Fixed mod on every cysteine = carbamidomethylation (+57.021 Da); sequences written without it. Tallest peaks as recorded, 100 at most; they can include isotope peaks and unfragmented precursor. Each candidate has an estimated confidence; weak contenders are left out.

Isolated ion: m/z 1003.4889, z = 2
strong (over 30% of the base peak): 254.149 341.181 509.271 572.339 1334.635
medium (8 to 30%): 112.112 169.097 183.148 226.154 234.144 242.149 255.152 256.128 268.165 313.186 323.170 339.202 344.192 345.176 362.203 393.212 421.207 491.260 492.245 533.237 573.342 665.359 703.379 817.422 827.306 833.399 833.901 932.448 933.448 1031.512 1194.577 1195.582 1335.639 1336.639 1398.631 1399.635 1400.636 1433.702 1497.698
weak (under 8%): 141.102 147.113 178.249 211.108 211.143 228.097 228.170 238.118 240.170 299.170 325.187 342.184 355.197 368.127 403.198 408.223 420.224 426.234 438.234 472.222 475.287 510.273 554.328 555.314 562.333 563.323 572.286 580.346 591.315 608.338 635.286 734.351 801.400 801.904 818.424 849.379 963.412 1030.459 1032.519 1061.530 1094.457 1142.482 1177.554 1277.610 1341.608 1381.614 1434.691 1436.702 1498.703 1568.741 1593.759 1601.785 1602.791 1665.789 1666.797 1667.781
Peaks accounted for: 572.339 = y5, 254.149 = b2, 341.181 = b3, 509.271 = b5, 1334.635 = y12-CH4SO, 1398.631 = y12, 573.342 = y5 M+1, 932.448 = y8, 1335.639 = y12-CH4SO M+1, 817.422 = y7, 492.245 = b5-NH3, 1399.635 = y12 M+1, 226.154 = a2, 339.202 = int PIQ, 234.144 = y2, 256.128 = int SPA, 169.097 = int PA, 362.203 = y3, 1194.577 = y10, 703.379 = y6, 323.170 = b3-H2O, 1031.512 = y9, 833.901 = y15^2 M+1, 344.192 = y3-H2O, 313.186 = a3, 491.260 = b5-H2O, 421.207 = b4-NH3, 1195.582 = y10 M+1, 833.399 = y15^2, 345.176 = y3-NH3, 1336.639 = y12-CH4SO M+2, 933.448 = y8 M+1, 1400.636 = y12 M+2, 1433.702 = y13-CH4SO, 183.148 = int PI-CO, 242.149 = int IQ, 112.112 = a1, 268.165 = int PAV, 665.359 = b7, 1497.698 = y13, 255.152 = b2 M+1, 211.143 = int PI, 1666.797 = y15 M+1, 801.904 = y15-CH4SO^2 M+1, 1665.789 = y15, 635.286 = int PAVGM[Oxidation]Y, 801.400 = y15-CH4SO^2, 438.234 = b4, 608.338 = b6, 818.424 = y7 M+1, 510.273 = b5 M+1, 1277.610 = y11-CH4SO, 1601.785 = y15-CH4SO, 1602.791 = y15-CH4SO M+1, 1498.703 = y13 M+1, 355.197 = int SPAV, 420.224 = b4-H2O, 368.127 = int GM[Oxidation]Y, 591.315 = b6-NH3, 475.287 = y4, 1032.519 = y9 M+1, 342.184 = int MPI, 141.102 = int PA-CO, 147.113 = y1, 1568.741 = y14, 1341.608 = y11, 325.187 = int PAVG, 426.234 = int PIQS, 554.328 = y5-H2O, 555.314 = y5-NH3, 472.222 = int PAVGM[Oxidation], 238.118 = int SPA-H2O, 1381.614 = y12-NH3, 580.346 = a6, 1177.554 = y10-NH3
Hits:
  [Delta:H(2)C(2)]-INSPAVGM[Oxidation]YVDNMPIQSK, moderate, 75%

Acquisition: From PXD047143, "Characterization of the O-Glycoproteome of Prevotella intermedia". The origin of the sample is Prevotella intermedia ATCC 25611 = DSM 20706. Digest: trypsin. Analysis was carried out on Orbitrap Fusion Lumos.